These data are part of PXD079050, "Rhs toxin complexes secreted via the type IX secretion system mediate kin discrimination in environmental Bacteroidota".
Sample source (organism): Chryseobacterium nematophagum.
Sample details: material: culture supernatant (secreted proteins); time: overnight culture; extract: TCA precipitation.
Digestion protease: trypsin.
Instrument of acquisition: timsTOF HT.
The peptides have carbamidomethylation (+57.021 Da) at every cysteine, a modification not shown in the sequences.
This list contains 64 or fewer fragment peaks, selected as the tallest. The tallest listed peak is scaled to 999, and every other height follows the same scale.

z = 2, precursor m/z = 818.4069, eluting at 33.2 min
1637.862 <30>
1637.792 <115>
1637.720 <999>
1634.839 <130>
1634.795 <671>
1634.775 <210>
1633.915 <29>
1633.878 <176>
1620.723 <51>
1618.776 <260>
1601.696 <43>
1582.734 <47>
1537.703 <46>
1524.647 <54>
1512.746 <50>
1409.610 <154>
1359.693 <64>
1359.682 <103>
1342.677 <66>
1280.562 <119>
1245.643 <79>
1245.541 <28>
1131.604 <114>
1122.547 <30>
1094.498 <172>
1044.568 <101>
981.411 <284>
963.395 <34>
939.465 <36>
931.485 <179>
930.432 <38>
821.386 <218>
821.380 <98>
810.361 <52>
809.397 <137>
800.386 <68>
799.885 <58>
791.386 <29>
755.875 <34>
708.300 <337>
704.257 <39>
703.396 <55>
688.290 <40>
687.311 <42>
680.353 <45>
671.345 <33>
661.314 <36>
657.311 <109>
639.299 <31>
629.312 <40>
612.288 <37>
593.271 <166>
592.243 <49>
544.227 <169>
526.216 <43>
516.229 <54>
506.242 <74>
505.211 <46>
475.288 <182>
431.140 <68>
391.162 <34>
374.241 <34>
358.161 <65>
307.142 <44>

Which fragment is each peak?
y3 (374.24) | y4 (475.29) | y6 (703.40) | y8 (931.49) | y9 (1044.57) | y10 (1131.60) | y11 (1245.64) | y12 (1359.68) | y12²⁺ (680.35) | b3 (391.16) | b4 (505.21) | b5 (592.24) | y12-NH3 (1342.68) | y12-H2O²⁺ (671.35) | b6-H2O (687.31) | b6-NH3 (688.29) | b11-NH3 (1245.54) | p-H2O²⁺ (809.40)

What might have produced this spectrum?
1) FENNSLNNEVTNLK: 0.99

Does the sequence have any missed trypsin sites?
Zero.

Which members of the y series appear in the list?
y3, y4, y6, y8, y9, y10, y11 and y12.

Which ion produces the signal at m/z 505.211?
That peak, m/z 505.211, is b4: the first 4 residues (FENN), charge 1+.